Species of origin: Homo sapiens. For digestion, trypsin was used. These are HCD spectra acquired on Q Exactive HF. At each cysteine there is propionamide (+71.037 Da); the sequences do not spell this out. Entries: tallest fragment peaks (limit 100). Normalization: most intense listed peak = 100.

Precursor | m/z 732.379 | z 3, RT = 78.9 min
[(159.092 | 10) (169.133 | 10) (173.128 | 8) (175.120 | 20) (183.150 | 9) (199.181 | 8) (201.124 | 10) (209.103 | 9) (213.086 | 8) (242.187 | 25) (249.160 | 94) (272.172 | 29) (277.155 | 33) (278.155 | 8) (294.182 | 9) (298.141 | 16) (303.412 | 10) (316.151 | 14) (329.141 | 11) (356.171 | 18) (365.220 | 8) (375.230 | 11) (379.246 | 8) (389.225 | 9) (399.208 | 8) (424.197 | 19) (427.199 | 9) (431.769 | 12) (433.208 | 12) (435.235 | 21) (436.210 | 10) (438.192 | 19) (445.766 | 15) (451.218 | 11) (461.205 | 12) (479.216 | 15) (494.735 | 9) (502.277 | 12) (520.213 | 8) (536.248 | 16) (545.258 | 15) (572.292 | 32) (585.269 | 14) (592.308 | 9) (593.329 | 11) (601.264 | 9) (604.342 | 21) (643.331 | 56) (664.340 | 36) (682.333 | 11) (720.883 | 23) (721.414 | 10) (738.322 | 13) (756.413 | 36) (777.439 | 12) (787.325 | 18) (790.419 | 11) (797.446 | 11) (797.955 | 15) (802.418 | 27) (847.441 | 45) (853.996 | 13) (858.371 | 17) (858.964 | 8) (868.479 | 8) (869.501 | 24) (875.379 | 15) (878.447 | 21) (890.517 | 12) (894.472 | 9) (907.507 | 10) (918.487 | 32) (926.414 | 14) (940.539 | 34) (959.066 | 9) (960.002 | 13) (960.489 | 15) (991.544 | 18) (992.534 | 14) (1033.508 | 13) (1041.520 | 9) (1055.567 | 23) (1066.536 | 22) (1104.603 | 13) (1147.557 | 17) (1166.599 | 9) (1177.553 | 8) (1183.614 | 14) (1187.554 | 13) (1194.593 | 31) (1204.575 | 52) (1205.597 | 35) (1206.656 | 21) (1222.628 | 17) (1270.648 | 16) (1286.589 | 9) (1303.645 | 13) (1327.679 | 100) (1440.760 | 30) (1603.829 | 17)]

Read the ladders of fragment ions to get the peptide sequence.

The uncharged mass of the precursor at m/z 732.379 (3+) is 2194.115 Da.

The y series goes from the C-terminus, and its starting value is water plus a proton (19.018):
y1 175.120: +156.102 = R
y2 272.172: +97.052 = P
y3 435.235: +163.063 = Y
y4 572.292: +137.057 = H
y5 643.331: +71.039 = A
y6 756.413: +113.082 = L/I
y7 869.501: +113.088 = L/I
y8 940.539: +71.038 = A
y9 1055.567: +115.028 = D
y10 1183.614: +128.047 = Q
y11 1270.648: +87.034 = S
y12 1327.679: +57.031 = G
y13 1440.760: +113.081 = L/I
y14 1603.829: +163.069 = Y
The whole peptide (MH+) lies 591.29 above the last y ion, matching a gap, not read here

Series: b; read from: N-terminus; start: a proton (1.007):
b2 277.155: +276.148 = a gap that could be L/I + Y
b4 479.216: +202.061 = a gap that could be A + M, or D + S

b 479.216 plus y 1603.829 differs from the neutral mass plus two protons by 113.08 = L/I

Partial sequence: <gap 276.148><gap 202.061>LYLGSQDALLAHYPR. Each L may be isoleucine.

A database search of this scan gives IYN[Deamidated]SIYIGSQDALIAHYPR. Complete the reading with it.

276.148: IY, 276.147 by calculation
202.061: N[Deamidated]S, 202.059 by calculation
Total: 2194.106 Da calculated, 2194.115 Da from the precursor.

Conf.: 95%
Peaks accounted for: 1327.679 y12 | 249.160 a2 | 643.331 y5 | 756.413 y6 | 664.340 y12^2+ | 940.539 y8 | 277.155 b2 | 572.292 y4 | 1440.760 y13 | 272.172 y2 | 802.418 y14^2+ | 869.501 y7 | 720.883 y13^2+ | 1055.567 y9 | 435.235 y3 | 175.120 y1 | 1603.829 y14 | 1270.648 y11 | 298.141 int N[Deamidated]SI-18 | 479.216 b4 | 1183.614 y10 | 316.151 int N[Deamidated]SI | 461.205 b4-18 | 451.218 a4 | 201.124 int SI | 1041.520 y18^2+ | 209.103 int AH | 1166.599 y10-17 | 858.964 y15^2+ | 173.128 int SI-28